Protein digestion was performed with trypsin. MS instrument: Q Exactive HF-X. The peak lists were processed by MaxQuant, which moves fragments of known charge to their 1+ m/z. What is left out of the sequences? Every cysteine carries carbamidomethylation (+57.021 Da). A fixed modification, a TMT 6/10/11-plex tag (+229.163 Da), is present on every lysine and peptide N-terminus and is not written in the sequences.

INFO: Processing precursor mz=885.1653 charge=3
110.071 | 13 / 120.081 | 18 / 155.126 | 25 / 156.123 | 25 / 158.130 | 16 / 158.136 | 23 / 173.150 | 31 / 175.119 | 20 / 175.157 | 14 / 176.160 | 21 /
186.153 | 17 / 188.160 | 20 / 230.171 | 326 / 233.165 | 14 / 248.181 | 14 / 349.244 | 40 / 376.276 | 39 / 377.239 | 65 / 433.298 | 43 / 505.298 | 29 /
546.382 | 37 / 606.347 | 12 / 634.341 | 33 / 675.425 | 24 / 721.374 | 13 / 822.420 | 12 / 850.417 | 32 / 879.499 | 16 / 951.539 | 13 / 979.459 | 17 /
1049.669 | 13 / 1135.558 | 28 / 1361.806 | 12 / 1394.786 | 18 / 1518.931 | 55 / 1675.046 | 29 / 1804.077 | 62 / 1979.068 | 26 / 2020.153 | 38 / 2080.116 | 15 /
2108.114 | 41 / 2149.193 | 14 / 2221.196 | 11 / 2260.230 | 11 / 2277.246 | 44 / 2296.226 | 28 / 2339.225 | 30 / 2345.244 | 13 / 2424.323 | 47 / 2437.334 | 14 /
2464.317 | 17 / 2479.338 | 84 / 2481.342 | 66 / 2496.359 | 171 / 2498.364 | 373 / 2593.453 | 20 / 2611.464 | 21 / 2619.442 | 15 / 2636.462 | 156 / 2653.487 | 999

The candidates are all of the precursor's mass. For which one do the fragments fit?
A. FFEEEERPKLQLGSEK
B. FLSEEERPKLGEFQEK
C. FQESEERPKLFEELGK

C, which is FQESEERPKLFEELGK. Per candidate, the matched b and y ions number 4 for A, 4 for B and 21 for C.

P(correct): 99%
Fragment ions:
y1	376.276
y2	433.298
y3	546.382
y4	675.425
y6	951.539
y9	1518.931
y10	1675.046
y11	1804.077
y13	2020.153
y14	2149.193
y15	2277.246
b1	377.239
b2	505.298
b3	634.341
b4	721.374
b5	850.417
b6	979.459
b7	1135.558
b12	1979.068
b13	2108.114
b14	2221.196
a1	349.244
a3	606.347
a5	822.420
a13	2080.116
precursor-NH3³⁺	879.499
precursor	2653.487
Imm-F	120.081
cleaved tag	230.171